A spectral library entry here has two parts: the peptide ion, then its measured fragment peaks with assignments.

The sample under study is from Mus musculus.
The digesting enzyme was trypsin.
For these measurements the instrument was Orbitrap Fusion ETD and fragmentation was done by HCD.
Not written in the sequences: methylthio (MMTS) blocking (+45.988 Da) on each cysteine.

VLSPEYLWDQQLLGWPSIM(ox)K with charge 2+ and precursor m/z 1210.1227
120.080	4
134.514	9
134.527	6
138.054	4
173.569	17
173.589	12
175.118	4
185.164	6 [a2]
199.107	5 [int PE-CO]
201.123	4 [int LS]
204.086	5
213.159	7 [b2]
227.102	14 [int PE]
294.148	14 [y2]
314.135	8 [int SPE]
390.166	22 [int PEY]
407.233	6 [y3]
445.212	5 [int PSIM(ox)]
475.255	6
477.199	6 [int SPEY]
494.265	5 [y4]
503.251	12 [int PEYL]
527.319	33 [y5-CH4SO]
562.285	5
572.272	6
573.302	6 [y5-H2O]
575.323	10
590.281	10
591.317	100 [y5]
596.254	6
602.313	6
615.419	19
661.341	7
671.327	8
689.342	15 [b6]
709.339	6
713.400	5 [y6-CH4SO]
770.418	15 [y7-CH4SO]
777.395	13 [y6]
784.406	5
802.433	7 [b7]
804.361	8 [int PEYLWD]
818.442	7
822.418	5
834.417	36 [y7]
841.415	5
871.463	5
883.499	6 [y8-CH4SO]
947.501	16 [y8]
988.511	5 [b8]
996.578	4
1060.548	12
1061.571	5
1173.565	7
1188.639	6 [y10]
1221.460	14
1299.668	5 [y11-NH3]
1316.698	7 [y11]
1367.729	8 [y12-CH4SO]
1431.735	13 [y12]
1437.803	6
1553.807	11 [y13-CH4SO]
1617.813	17 [y13]
1730.891	6 [y14]
Chance of being right: 99%

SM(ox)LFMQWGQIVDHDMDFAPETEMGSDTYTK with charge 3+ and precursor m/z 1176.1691
120.081	10 [imm. F]
129.102	23 [y1-H2O]
147.112	10 [y1]
154.050	17
173.567	13
173.586	26
200.038	9
204.087	11
219.080	9
227.103	13 [int PE]
235.075	62 [b2]
248.161	13 [y2]
285.156	9
348.159	46 [b3]
411.224	10 [y3]
467.235	10 [a4]
495.228	13 [b4]
512.270	21 [y4]
523.287	18
551.255	27
626.267	9 [b5]
664.337	13
679.796	19 [y12(2+)]
689.358	9
707.375	12
725.385	18
754.327	9 [b6]
771.354	27 [y7]
878.433	10
902.396	27 [y8]
908.464	11
917.466	10
951.463	9
1011.431	11
1031.444	12 [y9]
1067.553	12
1080.518	9
1081.523	11
1132.495	28 [y10]
1159.565	9
1167.101	12
1170.263	15
1193.624	14
1229.540	10
1269.567	11
1294.563	18
1308.639	10
1358.586	100 [y12]
1387.105	12 [y24(2+)]
1392.706	12
1400.711	10
1401.210	31
1429.624	22 [y13]
1430.645	12
1436.753	13
1443.119	13
1451.708	10
1456.641	10
1502.260	8
1517.148	9
1576.690	9 [y14]
1590.726	12
1600.793	10
1749.867	13
Chance of being right: 99%